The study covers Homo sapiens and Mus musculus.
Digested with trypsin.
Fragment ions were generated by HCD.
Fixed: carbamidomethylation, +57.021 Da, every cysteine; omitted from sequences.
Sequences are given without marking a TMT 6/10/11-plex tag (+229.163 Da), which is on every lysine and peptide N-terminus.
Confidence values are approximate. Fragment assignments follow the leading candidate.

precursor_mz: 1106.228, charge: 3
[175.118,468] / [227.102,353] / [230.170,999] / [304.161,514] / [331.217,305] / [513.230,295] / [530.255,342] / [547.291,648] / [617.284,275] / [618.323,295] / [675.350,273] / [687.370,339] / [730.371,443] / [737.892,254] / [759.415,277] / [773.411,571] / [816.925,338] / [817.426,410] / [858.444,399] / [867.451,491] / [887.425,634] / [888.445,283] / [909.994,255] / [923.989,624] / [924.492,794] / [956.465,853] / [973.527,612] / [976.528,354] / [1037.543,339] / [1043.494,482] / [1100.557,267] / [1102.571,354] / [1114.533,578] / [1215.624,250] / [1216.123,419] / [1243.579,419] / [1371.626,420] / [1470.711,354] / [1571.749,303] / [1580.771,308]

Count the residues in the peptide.
27 residues long.

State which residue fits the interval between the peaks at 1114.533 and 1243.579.
Delta = 129.046; match: glutamate (E) (residue mass 129.043).

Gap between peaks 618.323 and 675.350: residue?
That is a gap of 57.027, so it matches glycine (G) (residue mass 57.021).

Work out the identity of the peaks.
175.118 [y_1], 227.102 [int. PE], 230.170 [intact tag], 304.161 [y_2], 331.217 [b_1], 513.230 [y_4-NH3], 530.255 [y_4], 547.291 [b_3], 617.284 [y_5], 618.323 [b_4], 675.350 [b_5], 687.370 [b_9++], 730.371 [y_6], 737.892 [b_10++], 773.411 [b_11++], 816.925 [b_12++], 817.426 [b_12++ M+1], 858.444 [b_13-H2O++], 867.451 [b_13++], 887.425 [b_7], 923.989 [b_14++], 924.492 [b_14++ M+1], 956.465 [y_8], 973.527 [b_15++], 1037.543 [b_16++], 1043.494 [y_9], 1100.557 [prec-NH3+++], 1114.533 [y_10], 1215.624 [y_20++], 1216.123 [y_20++ M+1], 1243.579 [y_11], 1371.626 [y_12], 1470.711 [y_13]

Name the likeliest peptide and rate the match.
TSEAGPDKETASTLVQEASPELSPEER
ID confidence: very high
Also possible: none in contention

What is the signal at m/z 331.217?
The peak at m/z 331.217 is assigned to b_1, which represents the first residue (T), charge 1+.

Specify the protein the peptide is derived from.
Cholesin (Chlsn, Q9CXL3, Mus musculus), residues 30 to 56.

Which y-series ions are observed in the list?
y1, y2, y4, y5, y6, y8, y9, y10, y11, y12, y13 and y20.